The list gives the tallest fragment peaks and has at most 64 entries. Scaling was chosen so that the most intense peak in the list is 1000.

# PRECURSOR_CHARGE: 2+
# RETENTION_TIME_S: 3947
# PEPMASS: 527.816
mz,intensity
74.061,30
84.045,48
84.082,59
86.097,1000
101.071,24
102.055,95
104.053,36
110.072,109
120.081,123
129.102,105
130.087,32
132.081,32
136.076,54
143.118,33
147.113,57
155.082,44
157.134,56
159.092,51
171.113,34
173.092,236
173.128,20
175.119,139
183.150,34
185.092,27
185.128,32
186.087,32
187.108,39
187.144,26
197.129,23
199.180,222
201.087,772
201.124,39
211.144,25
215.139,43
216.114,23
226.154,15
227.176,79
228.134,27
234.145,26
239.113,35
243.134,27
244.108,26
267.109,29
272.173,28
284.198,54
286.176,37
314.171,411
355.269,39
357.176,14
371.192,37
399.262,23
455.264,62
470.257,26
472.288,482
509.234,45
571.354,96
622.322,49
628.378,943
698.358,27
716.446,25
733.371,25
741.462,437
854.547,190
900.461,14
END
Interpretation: AELIGVPISR (very strong, 99%)
Mods: none
Calculated monoisotopic mass: 1053.6182 Da
Bonds covered: 6 of 9
Precursor neutral mass: 1053.617 Da
Fragment matches: 84.05 = E-H2O immonium; 86.10 = L/I immonium; 102.06 = E immonium; 143.12 = int IG-CO; 171.11 = int IG; 173.09 = a(2); 173.13 = int IS-CO; 175.12 = y(1); 183.15 = int PI-CO; 197.13 = int VP; 199.18 = int LI-CO; 201.09 = b(2); 201.12 = int IS; 211.14 = int PI; 215.14 = int EL-CO; 227.18 = int LI; 243.13 = int EL; 284.20 = int LIG; 286.18 = a(3); 314.17 = b(3); 455.26 = y(4)-NH3; 472.29 = y(4); 571.35 = y(5); 628.38 = y(6); 741.46 = y(7); 854.55 = y(8)

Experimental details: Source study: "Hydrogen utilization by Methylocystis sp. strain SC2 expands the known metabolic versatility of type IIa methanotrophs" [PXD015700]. Taxonomy: Methylocystis hydrogenophila. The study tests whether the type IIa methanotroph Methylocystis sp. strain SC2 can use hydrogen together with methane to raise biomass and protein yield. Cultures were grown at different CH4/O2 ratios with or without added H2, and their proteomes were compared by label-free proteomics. The sample: strain: SC2; material: cells. Enzyme: trypsin. Instrument used: Q Exactive.